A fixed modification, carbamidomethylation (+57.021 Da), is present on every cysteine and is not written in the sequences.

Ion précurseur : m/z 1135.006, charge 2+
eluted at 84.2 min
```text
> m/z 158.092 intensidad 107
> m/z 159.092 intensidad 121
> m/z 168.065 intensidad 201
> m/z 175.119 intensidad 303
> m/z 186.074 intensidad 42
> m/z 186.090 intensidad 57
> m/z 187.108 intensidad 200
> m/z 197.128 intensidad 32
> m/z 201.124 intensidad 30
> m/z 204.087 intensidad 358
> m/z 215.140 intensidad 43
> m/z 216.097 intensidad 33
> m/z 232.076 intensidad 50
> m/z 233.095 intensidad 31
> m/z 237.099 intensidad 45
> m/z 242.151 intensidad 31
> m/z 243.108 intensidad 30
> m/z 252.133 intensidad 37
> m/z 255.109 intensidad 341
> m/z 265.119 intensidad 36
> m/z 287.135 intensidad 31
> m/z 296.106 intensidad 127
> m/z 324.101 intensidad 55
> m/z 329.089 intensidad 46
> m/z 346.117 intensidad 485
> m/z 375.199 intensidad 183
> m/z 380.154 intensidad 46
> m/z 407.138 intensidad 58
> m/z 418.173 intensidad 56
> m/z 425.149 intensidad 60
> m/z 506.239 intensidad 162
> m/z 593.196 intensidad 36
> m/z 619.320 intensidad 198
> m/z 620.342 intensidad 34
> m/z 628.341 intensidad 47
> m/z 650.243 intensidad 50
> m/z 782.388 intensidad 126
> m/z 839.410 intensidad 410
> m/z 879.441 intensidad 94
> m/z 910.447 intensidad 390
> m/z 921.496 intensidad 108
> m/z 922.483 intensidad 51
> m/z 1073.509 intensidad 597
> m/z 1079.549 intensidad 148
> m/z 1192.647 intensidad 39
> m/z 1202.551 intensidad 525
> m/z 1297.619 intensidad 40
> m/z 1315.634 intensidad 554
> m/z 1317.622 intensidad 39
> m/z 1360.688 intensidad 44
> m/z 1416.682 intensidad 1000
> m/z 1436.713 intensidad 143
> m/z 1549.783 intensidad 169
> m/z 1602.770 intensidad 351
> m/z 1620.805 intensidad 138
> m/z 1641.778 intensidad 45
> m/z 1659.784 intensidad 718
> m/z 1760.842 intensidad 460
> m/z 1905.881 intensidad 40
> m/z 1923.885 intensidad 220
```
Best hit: NACYTGWTLEYAGYLMAER
Match probability: 99%
Modified residues: only the fixed ones | Molecular formula: C101H145N25O31S2 | Monoisotopic mass: 2267.9980 Da | Share of listed intensity explained: 75% | Bond coverage: 16 of 18 | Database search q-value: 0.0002 | Order not fixed by the main ion series: N1-A2, A17-E18
Matched peaks: y1+ 175.119; y3+ 375.199; y4+ 506.239; y5+ 619.320; y6+ 782.388; y7+ 839.410; y8+ 910.447; y9+ 1073.509; y10+ 1202.551; y11+ 1315.634; y12+ 1416.682; y13+ 1602.770; y14+ 1659.784; y15+ 1760.842; y16+ 1923.885; b2+ 186.090; b3+ 346.117; y2-NH3+ 287.135; y11-H2O+ 1297.619; y14-H2O+ 1641.778; y16-H2O+ 1905.881; b3-NH3+ 329.089; b5-NH3+ 593.196; a2+ 158.092; TL-H2O internal 197.128; TL internal 215.140; AC internal 232.076; YT internal 265.119; CY-CO internal 296.106; CY internal 324.101; CYT-H2O internal 407.138; CYT internal 425.149; Imm-W 159.092

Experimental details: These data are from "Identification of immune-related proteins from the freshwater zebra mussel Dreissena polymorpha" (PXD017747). Sample species: Dreissena polymorpha. The protein sample was treated with trypsin for digestion. Source instrument: Q Exactive HF.